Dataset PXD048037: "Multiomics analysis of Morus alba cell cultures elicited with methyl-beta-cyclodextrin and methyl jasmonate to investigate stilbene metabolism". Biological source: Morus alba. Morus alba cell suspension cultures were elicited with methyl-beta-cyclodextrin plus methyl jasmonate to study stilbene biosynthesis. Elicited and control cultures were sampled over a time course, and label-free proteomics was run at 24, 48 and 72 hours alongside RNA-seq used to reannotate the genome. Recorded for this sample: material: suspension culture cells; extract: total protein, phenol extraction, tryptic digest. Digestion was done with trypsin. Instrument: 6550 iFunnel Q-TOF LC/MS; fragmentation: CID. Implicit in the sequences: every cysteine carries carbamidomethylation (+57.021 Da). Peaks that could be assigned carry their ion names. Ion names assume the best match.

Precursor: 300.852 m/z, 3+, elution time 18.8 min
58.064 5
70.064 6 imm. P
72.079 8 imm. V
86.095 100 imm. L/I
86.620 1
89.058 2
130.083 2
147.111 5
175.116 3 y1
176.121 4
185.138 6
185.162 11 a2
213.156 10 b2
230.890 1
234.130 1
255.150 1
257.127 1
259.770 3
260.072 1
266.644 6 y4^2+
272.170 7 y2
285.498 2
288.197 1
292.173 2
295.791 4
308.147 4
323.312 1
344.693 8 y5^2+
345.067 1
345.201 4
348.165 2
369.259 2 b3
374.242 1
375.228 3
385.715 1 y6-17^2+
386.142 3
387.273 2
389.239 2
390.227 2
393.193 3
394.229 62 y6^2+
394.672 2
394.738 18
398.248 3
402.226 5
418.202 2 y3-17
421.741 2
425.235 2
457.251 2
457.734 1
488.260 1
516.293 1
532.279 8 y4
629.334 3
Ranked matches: {"LVRPYPR": "very likely, 95%"}
Modifications: none | Elemental formula: C42H69N13O9 | Intensity explained: 67% | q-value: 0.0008 | Protein: FAS-associated factor 2-B (L484_010569, W9SB84) | Residues: 563-569 | Order not shown by the fragments: P4-Y5